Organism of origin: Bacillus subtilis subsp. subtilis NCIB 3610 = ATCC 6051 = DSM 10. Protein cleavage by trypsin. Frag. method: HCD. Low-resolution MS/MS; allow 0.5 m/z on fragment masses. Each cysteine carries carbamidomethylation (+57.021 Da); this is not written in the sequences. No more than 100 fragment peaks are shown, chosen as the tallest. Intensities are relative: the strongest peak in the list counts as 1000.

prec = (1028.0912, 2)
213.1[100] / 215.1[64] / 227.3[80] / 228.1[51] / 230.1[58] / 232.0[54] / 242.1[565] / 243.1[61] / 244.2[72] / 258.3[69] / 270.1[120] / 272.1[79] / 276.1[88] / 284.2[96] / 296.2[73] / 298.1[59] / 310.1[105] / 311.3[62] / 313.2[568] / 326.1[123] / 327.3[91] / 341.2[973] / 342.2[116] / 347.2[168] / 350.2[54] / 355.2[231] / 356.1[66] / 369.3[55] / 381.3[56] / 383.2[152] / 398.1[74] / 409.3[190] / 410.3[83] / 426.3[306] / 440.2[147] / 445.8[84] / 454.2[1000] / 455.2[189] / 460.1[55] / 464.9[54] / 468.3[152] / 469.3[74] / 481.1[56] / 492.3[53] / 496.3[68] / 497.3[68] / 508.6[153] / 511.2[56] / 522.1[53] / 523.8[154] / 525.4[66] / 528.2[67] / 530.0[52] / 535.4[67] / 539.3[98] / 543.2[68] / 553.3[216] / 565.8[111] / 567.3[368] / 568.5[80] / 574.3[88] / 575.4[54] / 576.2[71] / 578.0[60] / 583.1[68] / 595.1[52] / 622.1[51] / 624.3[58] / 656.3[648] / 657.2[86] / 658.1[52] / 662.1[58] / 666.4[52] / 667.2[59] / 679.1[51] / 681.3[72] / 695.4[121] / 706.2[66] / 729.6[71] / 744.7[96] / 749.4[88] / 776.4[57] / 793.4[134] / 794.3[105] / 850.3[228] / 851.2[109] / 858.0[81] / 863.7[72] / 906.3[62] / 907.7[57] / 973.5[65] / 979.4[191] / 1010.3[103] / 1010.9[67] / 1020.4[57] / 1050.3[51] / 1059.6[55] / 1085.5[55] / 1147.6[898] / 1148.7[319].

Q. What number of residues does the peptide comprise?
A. A total of 21 residues.

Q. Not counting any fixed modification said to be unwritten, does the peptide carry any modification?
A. The answer is no.

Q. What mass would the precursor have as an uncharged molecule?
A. 2054.168 Da, i.e. (m/z − 1.00728) × 2.

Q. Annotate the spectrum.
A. {"454.2": "b5", "341.2": "b4", "1147.6": "y11", "656.3": "y6", "313.2": "a4", "242.1": "b3", "567.3": "b6", "1148.7": "y11 iso1", "426.3": "a5", "850.3": "y8", "979.4": "y9", "455.2": "b5 iso1", "347.2": "y3", "793.4": "y7", "695.4": "a8 or y14 2+", "851.2": "y8 iso1", "539.3": "a6", "276.1": "y2", "574.3": "y11 2+", "657.2": "y6 iso1", "858.0": "y17 2+", "1059.6": "b12-NH3", "460.1": "y4", "666.4": "b7"}

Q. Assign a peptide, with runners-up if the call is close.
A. AGLVIIVGANPAEGHPVLATR (confidence 99%)